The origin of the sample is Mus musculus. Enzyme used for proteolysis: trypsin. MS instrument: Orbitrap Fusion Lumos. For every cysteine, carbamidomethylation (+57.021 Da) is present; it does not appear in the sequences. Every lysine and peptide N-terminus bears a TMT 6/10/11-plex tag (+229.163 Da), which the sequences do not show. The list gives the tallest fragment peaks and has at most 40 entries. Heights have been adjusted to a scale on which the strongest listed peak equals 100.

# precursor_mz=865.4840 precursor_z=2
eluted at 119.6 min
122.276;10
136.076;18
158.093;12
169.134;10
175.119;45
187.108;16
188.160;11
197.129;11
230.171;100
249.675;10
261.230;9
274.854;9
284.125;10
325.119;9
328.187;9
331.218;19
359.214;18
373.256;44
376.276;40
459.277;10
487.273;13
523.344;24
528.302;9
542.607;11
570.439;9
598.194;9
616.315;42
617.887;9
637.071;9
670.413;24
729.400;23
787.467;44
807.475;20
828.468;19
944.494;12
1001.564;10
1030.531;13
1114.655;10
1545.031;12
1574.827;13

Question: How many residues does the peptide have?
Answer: Length: 14 residues.

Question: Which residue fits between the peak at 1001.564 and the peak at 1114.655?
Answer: A difference of 113.091 is observed; it matches leucine or isoleucine (L/I), residue mass 113.084.

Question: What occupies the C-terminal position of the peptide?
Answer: Arginine, written R.

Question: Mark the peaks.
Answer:
| m/z | ion |
|---|---|
| 175.119 | y1 |
| 373.256 | y3 |
| 787.467 | y7 |
| 1001.564 | y9 |
| 1114.655 | y10 |
| 359.214 | b1 |
| 487.273 | b3 |
| 616.315 | b4 |
| 729.400 | b5 |
| 828.468 | b6 |
| 1030.531 | b8 |
| 158.093 | y1-NH3 |
| 331.218 | a1 |
| 459.277 | a3 |
| 187.108 | internal SV |
| 328.187 | internal LVD |
| 230.171 | intact tag |

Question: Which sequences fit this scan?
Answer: EGAELVDSVLDVVR
Match probability: 0.99